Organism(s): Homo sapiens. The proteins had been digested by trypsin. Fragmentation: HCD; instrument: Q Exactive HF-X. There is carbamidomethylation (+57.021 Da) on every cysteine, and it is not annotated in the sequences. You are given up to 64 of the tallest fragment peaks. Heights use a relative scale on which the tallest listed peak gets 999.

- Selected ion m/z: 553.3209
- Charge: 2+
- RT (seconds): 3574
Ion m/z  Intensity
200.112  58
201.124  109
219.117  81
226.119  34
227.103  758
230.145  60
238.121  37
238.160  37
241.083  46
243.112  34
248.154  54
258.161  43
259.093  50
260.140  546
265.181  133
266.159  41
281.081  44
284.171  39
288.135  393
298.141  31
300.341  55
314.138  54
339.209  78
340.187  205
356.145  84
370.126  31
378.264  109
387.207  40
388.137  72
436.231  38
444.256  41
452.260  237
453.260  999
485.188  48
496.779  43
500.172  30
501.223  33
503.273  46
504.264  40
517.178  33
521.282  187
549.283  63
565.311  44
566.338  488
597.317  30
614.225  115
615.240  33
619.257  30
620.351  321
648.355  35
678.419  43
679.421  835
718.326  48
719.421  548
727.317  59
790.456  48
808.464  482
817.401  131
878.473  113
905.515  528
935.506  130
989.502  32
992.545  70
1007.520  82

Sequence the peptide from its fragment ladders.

At charge 2+, a precursor m/z of 553.3209 gives a neutral mass of 1104.627 Da.

y ions in order from the C-terminus, measured from water plus a proton (19.018):
y? 238.160: +219.142 = a gap (residues unknown)
y? 339.209: +101.049 = T
y? 566.338: +227.129 = maybe A + R, or L/I + N, or Q + V; order not shown
y? 679.421: +113.083 = L/I
y? 808.464: +129.043 = E
y? 905.515: +97.051 = P
y? 992.545: +87.030 = S
End of the y ladder to MH+: 113.09 = L/I

Sequence with mass gaps: LSPEL(227.129 Da)T(219.142 Da). L = Leu or Ile.

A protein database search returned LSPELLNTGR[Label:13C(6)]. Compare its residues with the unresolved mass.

227.129: LN, 227.127 by calculation
219.142: GR[Label:13C(6)], 219.143 by calculation
Its calculated mass is 1104.623 Da, and the precursor gives 1104.627.

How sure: high, 99%
Fragment assignments: 201.124 [b2], 227.103 [internal-PE], 238.160 [y2], 314.138 [internal-SPE], 339.209 [y3], 340.187 [internal-PEL], 436.231 [y4-NH3], 444.256 [y8-H2O^2], 496.779 [y9^2], 566.338 [y5], 679.421 [y6], 790.456 [y7-H2O], 808.464 [y7], 905.515 [y8], 992.545 [y9]